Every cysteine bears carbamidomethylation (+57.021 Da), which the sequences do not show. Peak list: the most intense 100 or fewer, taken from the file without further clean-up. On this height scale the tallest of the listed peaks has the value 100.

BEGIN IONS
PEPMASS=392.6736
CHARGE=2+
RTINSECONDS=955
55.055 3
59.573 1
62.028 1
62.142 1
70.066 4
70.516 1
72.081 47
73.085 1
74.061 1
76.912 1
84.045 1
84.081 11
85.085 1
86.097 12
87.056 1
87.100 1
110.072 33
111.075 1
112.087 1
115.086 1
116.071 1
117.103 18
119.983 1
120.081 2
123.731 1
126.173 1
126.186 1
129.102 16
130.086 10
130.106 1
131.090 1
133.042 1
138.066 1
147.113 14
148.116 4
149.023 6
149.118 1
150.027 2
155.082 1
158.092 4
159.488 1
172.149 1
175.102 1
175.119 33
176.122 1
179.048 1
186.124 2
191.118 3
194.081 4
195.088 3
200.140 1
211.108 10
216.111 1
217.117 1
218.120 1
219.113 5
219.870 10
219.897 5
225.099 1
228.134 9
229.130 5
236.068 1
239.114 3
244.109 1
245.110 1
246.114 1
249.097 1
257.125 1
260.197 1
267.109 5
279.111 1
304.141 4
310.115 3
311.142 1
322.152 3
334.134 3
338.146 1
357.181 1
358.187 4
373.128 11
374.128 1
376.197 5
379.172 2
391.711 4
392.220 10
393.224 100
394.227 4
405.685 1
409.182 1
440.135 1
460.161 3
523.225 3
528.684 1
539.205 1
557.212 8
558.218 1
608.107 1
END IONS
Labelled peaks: 179.048: y_1 | 236.068: y_2 | 373.128: y_3 | 460.161: y_4 | 557.212: y_5 | 279.111: y_5++ | 228.134: b_2 | 539.205: y_5-H2O | 334.134: y_6-H2O++ | 211.108: b_2-NH3 | 200.140: a_2 | 304.141: internal PSH-H2O | 322.152: internal PSH | 379.172: internal PSHG | 70.066: imm P | 72.081: imm V | 84.045: imm Q-NH3 | 110.072: imm H | 133.042: imm C(cam) | 73.085: imm V iso1 | 111.075: imm H iso1 | 374.128: y_3 iso1 | 558.218: y_5 iso1
Proposed sequence: VQPSHGC
Match probability: 0.95
Formula: C31H49N11O11S
Theoretical neutral mass: 783.3334 Da
Intensity explained: 30%
Cleavages seen: 5 of 6
Observed mass: 783.333 Da
Cleavage: one end was not made by the enzyme
Residues whose order the peaks leave open: V1-Q2

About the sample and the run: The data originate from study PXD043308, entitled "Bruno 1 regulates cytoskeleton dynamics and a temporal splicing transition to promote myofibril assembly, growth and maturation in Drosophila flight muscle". Species: Drosophila melanogaster. Conditions of this sample: material: flight muscle. The protease used was trypsin. Instrument and fragmentation method: Q Exactive HF, HCD.